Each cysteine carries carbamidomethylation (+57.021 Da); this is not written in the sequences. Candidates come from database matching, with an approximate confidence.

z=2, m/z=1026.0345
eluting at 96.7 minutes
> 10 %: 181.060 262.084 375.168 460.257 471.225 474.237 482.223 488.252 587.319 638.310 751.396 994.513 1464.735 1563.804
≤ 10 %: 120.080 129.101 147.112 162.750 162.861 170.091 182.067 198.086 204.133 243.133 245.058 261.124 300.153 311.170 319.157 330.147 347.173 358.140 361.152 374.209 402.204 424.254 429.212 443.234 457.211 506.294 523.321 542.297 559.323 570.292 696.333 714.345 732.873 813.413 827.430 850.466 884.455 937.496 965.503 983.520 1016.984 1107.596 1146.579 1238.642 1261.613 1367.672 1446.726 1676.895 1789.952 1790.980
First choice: NM(+15.99)IIVPEMIGSVIGVYN(+0.98)GK, probability 0.99
Mods: oxidation on M2 and deamidation on N17 | Precursor error: +3.2 ppm | Matched intensity: 84% | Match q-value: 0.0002 | Measured neutral mass: 2050.054 Da
Peak labels:
129.101,y1-H2O
147.112,y1
198.086,b2-CH4SO
204.133,y2
245.058,b2-NH3
261.124,int(M(+15.99)I)
262.084,b2
311.170,b3-CH4SO
319.157,y3
347.173,a3
358.140,b3-NH3
374.209,int(M(+15.99)II)
375.168,b3
424.254,b4-CH4SO
457.211,int(VPEM)
460.257,a4
471.225,b4-NH3
482.223,y4
488.252,b4
523.321,b5-CH4SO
559.323,a5
570.292,b5-NH3
587.319,b5
638.310,y6
732.873,y14²⁺
751.396,y7
813.413,b7
850.466,y8
937.496,y9
994.513,y10
1107.596,y11
1238.642,y12
1367.672,y13
1446.726,y14-H2O
1464.735,y14
1563.804,y15
1676.895,y16
1789.952,y17

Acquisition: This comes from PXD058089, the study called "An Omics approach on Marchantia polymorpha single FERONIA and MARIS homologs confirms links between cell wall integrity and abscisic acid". Source organism: Marchantia polymorpha. Recorded for this sample: run type: fraction series; material: thallus with rhizoids; pooled conditions: Tak-1, Tak-2, Mpfer-1, Mpmri-1; extract: strong cation exchange fractionation; fraction: SCX fraction 7. The proteins had been digested by trypsin. Fragmentation: HCD; instrument: Q Exactive Plus.